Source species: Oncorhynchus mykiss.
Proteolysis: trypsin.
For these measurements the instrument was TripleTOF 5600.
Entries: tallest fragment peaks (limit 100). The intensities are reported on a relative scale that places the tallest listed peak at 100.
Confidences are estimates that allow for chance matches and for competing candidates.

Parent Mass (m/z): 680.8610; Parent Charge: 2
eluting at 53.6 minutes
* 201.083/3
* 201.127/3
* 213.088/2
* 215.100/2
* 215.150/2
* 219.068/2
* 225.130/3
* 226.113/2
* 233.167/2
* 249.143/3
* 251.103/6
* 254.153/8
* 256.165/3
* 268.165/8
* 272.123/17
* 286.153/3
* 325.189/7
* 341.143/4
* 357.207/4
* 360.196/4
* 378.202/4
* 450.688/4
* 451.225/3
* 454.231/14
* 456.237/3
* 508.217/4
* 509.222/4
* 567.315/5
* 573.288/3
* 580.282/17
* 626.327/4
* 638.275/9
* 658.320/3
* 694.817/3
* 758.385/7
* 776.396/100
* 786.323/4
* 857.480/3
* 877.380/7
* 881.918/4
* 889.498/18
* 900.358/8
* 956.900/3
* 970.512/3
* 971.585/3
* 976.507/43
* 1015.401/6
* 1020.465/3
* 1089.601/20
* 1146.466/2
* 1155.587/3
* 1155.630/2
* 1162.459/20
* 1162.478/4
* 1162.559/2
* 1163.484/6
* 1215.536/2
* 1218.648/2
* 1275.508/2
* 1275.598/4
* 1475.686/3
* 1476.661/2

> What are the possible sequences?
AAEISIPVAMGSSK
Match confidence: 0.99

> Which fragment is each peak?
y4 378.20
y6 580.28
y8 776.40
y9 889.50
y10 976.51
y11 1089.60
y12 1218.65
b3 272.12
y4-H2O 360.20
y8-H2O 758.39
b5-H2O 454.23
b6-H2O 567.32
internal PVA 268.17

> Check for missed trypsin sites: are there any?
Count: 0.

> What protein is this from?
Heat shock protein beta-1 (hspb1, A8C8V8), residues 209 to 222; it is shared, with other genes numbering 1.

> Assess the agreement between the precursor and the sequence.
The error is +0.5 ppm relative to the theoretical m/z of 680.8607.